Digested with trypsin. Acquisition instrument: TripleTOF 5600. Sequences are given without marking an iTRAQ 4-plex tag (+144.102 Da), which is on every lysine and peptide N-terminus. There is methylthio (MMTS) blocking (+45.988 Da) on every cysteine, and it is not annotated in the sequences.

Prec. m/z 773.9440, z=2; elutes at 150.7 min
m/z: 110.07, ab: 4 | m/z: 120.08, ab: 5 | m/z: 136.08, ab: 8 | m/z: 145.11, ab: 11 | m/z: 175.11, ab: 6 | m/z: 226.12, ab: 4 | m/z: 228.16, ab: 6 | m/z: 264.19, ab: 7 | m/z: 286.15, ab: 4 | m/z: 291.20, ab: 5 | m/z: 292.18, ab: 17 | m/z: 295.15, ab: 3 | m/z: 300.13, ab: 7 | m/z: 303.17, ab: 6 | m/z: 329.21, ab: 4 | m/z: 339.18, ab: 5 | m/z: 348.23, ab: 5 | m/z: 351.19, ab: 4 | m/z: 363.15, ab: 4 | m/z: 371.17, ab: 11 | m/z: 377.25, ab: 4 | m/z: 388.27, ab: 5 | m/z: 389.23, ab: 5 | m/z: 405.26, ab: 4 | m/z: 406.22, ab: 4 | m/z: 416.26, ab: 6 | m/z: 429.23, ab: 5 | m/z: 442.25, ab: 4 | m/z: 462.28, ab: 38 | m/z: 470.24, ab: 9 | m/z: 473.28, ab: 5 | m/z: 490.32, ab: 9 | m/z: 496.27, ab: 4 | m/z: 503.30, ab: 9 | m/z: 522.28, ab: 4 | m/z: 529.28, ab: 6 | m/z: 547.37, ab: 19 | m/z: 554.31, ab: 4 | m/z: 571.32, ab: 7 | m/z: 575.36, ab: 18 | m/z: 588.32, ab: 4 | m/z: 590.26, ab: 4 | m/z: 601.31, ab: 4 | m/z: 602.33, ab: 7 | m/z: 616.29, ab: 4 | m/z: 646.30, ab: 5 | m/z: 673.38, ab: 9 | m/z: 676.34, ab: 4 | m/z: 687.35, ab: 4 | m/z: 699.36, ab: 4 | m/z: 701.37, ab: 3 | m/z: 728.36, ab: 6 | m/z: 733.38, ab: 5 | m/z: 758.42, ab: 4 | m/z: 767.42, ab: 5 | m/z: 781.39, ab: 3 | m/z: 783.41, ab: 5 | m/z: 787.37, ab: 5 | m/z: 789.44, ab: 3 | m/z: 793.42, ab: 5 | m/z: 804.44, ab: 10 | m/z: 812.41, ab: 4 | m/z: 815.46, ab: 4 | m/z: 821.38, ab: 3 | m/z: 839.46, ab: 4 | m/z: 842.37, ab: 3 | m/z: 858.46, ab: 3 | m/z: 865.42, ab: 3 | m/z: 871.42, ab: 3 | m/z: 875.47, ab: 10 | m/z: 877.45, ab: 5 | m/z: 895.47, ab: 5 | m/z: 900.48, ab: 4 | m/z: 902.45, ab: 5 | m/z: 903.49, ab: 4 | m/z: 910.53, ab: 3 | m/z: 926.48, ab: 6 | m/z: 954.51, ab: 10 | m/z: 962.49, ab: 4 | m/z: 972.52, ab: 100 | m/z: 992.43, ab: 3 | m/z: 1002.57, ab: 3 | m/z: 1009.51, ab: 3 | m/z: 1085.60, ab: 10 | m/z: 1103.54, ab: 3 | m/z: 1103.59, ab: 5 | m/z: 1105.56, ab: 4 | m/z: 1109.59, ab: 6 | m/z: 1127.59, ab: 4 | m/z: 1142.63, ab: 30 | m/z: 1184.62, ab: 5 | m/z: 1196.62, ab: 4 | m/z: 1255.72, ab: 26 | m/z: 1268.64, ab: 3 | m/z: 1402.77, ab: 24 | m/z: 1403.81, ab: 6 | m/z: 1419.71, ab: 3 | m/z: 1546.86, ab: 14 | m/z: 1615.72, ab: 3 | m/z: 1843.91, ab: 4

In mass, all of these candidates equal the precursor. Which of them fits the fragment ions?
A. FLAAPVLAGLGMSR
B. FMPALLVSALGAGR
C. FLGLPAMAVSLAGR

C

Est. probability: 99%
Fragment matches: y3 303.17; y4 416.26; y5 503.30; y8 804.44; y9 875.47; y10 972.52; y11 1085.60; y12 1142.63; y13 1255.72; b1 292.18; b2 405.26; b3 462.28; b4 575.36; y3-17 286.15; y9-17 858.46; y9-18^2 429.23; y10-18 954.51; a1 264.19; a4 547.37; int PAM 300.13; int PAMA 371.17; imm. F 120.08; tag ion 145.11